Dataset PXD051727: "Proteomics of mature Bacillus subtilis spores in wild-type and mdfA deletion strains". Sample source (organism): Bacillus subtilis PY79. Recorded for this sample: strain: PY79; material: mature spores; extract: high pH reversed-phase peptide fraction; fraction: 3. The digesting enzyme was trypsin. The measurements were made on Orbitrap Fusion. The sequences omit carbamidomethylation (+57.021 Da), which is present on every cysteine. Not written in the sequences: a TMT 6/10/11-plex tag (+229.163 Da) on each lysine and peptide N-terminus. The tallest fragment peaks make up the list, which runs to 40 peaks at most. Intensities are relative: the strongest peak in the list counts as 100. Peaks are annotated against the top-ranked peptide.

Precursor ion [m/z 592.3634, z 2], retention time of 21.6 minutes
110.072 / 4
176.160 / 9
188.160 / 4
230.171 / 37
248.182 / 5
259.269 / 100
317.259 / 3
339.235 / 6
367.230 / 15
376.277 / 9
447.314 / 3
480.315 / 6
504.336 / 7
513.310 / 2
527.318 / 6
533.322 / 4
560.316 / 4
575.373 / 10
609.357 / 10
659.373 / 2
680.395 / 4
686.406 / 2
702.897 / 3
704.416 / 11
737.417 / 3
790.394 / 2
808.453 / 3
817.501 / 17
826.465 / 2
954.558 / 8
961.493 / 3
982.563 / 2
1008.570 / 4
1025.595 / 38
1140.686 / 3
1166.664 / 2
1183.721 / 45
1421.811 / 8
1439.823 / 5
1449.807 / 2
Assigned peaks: y1 = 376.277; y2 = 447.314; y3 = 504.336; y4 = 575.373; y5 = 704.416; y6 = 817.501; b1 = 367.230; b2 = 480.315; b3 = 609.357; b4 = 680.395; b5 = 737.417; b6 = 808.453; y5-H2O = 686.406; a1 = 339.235; precursor = 1183.721; immonium H = 110.072; whole tag = 230.171
Leading candidate: HLEAGAK
ID confidence: 65%
Could also be: HIEAGAK (confidence 35%)
These differ only by I and L, which have the same mass.
Observed mass: 1182.712 Da